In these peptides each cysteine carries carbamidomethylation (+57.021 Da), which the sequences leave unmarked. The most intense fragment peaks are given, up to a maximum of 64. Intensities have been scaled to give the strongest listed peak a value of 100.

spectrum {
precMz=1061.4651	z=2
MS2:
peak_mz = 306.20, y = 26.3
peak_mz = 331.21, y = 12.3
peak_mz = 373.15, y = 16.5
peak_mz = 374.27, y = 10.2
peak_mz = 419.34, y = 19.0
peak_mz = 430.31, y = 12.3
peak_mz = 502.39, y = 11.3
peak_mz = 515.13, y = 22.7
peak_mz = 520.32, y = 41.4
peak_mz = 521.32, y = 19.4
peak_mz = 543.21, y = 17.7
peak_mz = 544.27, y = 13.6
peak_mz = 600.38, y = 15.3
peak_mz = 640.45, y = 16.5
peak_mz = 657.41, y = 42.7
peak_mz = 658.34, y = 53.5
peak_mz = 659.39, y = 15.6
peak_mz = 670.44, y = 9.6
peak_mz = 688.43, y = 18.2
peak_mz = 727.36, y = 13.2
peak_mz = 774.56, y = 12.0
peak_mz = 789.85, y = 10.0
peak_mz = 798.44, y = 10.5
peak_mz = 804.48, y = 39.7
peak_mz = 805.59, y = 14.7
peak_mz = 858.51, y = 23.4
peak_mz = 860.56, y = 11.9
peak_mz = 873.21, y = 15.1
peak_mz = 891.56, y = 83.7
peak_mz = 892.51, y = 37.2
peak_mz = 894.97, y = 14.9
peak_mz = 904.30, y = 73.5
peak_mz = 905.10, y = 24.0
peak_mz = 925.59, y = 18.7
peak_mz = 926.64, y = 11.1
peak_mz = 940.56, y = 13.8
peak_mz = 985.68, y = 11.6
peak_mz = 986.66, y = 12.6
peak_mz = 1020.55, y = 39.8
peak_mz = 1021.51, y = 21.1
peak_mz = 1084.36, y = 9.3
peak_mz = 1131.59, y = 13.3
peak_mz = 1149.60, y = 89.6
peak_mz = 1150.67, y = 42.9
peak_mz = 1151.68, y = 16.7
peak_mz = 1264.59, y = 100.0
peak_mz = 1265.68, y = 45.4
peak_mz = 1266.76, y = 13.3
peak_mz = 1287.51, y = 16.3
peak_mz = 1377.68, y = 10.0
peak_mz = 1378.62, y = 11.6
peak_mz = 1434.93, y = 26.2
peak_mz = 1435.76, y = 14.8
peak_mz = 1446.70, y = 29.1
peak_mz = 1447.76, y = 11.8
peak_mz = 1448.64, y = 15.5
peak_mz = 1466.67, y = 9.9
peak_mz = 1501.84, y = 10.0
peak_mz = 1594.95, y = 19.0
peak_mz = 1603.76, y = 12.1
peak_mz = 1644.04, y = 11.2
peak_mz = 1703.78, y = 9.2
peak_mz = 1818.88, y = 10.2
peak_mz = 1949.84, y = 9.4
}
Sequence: LSDPDCGIDEESFHTIMR
Match probability: 0.99
Modifications: only the fixed ones
Molecular formula: C88H136N24O33S2
Monoisotopic mass: 2120.9143 Da
Precursor error: +0.6 ppm
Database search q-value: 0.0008
Protein: Condensin complex subunit 1 (NCAPD2, A0A8V0ZNH5)
Taxon: Gallus gallus
Precursor neutral mass: 2120.916 Da
Explained peaks: 306.20 [y2] | 419.34 [y3] | 502.39 [y4-H2O] | 520.32 [y4] | 521.32 [y4 M+1] | 640.45 [y5-NH3] | 657.41 [y5] | 670.44 [b6-H2O] | 688.43 [b6] | 727.36 [b7-H2O] | 804.48 [y6] | 805.59 [y6 M+1] | 858.51 [b8] | 891.56 [y7] | 892.51 [y7 M+1] | 894.97 [y15-H2O++] | 904.30 [y15++] | 1020.55 [y8] | 1021.51 [y8 M+1] | 1131.59 [y9-H2O] | 1149.60 [y9] | 1150.67 [y9 M+1] | 1264.59 [y10] | 1265.68 [y10 M+1] | 1377.68 [y11] | 1703.78 [b15]

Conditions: Sample origin: Gallus gallus. The protease used was trypsin. Acquired on LTQ Orbitrap Velos. Fragment tolerance: 0.5 m/z.